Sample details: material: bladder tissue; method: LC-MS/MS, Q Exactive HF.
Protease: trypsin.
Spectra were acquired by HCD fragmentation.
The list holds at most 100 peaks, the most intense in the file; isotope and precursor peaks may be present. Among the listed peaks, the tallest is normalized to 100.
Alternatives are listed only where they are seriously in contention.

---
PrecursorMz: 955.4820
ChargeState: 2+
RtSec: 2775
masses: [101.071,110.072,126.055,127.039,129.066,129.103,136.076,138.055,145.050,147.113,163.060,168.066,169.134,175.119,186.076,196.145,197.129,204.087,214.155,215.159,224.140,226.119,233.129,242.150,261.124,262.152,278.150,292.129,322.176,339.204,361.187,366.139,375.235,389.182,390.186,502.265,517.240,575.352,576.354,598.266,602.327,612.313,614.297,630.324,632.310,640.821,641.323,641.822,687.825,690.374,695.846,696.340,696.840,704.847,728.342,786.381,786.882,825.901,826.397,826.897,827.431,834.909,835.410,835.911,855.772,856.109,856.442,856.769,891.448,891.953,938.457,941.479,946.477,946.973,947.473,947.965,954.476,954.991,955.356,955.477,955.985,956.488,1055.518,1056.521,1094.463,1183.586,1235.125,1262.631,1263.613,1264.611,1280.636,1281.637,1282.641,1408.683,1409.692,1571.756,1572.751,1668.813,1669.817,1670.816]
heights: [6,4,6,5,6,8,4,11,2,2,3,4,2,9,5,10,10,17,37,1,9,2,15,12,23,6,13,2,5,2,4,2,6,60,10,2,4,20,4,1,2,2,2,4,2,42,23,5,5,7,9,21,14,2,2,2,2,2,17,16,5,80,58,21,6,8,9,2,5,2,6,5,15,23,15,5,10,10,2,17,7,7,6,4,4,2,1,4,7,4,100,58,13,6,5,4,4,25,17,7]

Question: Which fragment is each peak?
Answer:
a1+: 101.071
imm H: 110.072
imm Y: 136.076
y1+: 175.119
a2+: 214.155
a2+ isotope: 215.159
b2-H2O+: 224.140
QP internal: 226.119
PY-CO internal: 233.129
b2+: 242.150
PY internal: 261.124
y2+: 262.152
YQ internal: 292.129
b3-NH3+: 322.176
b3+: 339.204
y3+: 375.235
PYQ internal: 389.182
PYQ internal isotope: 390.186
b4+: 502.265
YQPQ internal: 517.240
y5+: 575.352
y5+ isotope: 576.354
a5+: 602.327
b5-H2O+: 612.313
PYQPQ internal: 614.297
b5+: 630.324
y11-NH3++: 632.310
y11++: 640.821
y11++ isotope: 641.323
y11++ 2nd isotope: 641.822
y6+: 690.374
y12-H2O++: 695.846
y12-NH3++: 696.340
y12-NH3++ isotope: 696.840
y12++: 704.847
y13++: 786.381
y13++ isotope: 786.882
y14-H2O++: 825.901
y14-NH3++: 826.397
y14-NH3++ isotope: 826.897
y7+: 827.431
y14++: 834.909
y14++ isotope: 835.410
y14++ 2nd isotope: 835.911
y15++: 891.448
y15++ isotope: 891.953
y8+: 941.479
precursor-H2O++: 946.477
precursor-NH3++: 946.973
precursor-NH3++ isotope: 947.473
precursor++: 955.477
precursor++ isotope: 955.985
precursor++ 2nd isotope: 956.488
y9+: 1055.518
y9+ isotope: 1056.521
y10+: 1183.586
y11-H2O+: 1262.631
y11-NH3+: 1263.613
y11-NH3+ isotope: 1264.611
y11+: 1280.636
y11+ isotope: 1281.637
y11+ 2nd isotope: 1282.641
y12+: 1408.683
y12+ isotope: 1409.692
y13+: 1571.756
y13+ isotope: 1572.751
y14+: 1668.813
y14+ isotope: 1669.817
y14+ 2nd isotope: 1670.816

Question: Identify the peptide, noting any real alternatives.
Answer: QIPYQPQNNHDSLLSR, probability 0.99

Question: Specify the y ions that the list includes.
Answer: y1, y2, y3, y5, y6, y7, y8, y9, y10, y11, y12, y13, y14 and y15.

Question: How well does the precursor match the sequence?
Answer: A theoretical m/z of 955.4794 puts the error at +2.7 ppm.

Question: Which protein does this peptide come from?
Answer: Tubby-related protein 3 (TULP3, O75386), residues 334 to 349.

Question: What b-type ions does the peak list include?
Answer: b2, b3, b4 and b5.